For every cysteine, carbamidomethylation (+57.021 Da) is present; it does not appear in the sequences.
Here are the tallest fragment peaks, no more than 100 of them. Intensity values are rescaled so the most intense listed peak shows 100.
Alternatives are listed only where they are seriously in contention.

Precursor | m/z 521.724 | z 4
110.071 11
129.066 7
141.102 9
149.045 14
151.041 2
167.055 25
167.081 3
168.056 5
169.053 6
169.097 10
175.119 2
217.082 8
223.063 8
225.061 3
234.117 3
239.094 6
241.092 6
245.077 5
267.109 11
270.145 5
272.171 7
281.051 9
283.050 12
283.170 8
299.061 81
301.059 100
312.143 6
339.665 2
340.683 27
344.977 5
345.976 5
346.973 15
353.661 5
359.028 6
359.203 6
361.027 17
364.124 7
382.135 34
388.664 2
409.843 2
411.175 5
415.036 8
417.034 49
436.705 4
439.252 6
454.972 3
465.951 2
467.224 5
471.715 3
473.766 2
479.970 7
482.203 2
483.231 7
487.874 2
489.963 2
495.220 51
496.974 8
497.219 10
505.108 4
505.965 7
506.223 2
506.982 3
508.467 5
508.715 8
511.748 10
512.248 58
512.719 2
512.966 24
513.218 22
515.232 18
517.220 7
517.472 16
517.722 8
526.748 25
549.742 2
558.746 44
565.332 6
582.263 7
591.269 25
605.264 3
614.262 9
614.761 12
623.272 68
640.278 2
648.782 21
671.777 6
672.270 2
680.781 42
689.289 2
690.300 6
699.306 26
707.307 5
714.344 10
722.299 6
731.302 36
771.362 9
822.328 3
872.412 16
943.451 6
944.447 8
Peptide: HEDLQTDESSM(+15.99)DDRHPR (confidence 99%)
Elemental formula: C81H126N28O35S
Calculated monoisotopic mass: 2082.8661 Da
Intensity explained: 43%
Precursor neutral mass: 2082.867 Da
Peak assignments:
y1 175.12
y2 272.17
y4 565.33
y4++ 283.17
y5++ 340.68
y7++ 471.72
y8++ 515.23
y9++ 558.75
y11++ 680.78
y12++ 731.30
y12+++ 487.87
b2 267.11
b3 382.14
b4 495.22
b5 623.27
b5++ 312.14
y8-CH4SO++ 483.23
y8-H2O++ 506.22
y9-CH4SO++ 526.75
y9-H2O++ 549.74
y10-H2O++ 614.26
y10-NH3++ 614.76
y11-CH4SO++ 648.78
y11-H2O++ 671.78
y11-NH3++ 672.27
y12-CH4SO++ 699.31
y12-H2O++ 722.30
b3-H2O 364.12
b5-H2O 605.26
b6-NH3 707.31
b6-H2O++ 353.66
b7-NH3 822.33
b7-H2O++ 411.18
a4 467.22
parent-H2O++++ 517.22
parent-NH3++++ 517.47
Imm-H 110.07
parent-NH3++++ isotope 517.72

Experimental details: Sample species: Homo sapiens. The digesting enzyme was trypsin. The data were collected using HCD fragmentation.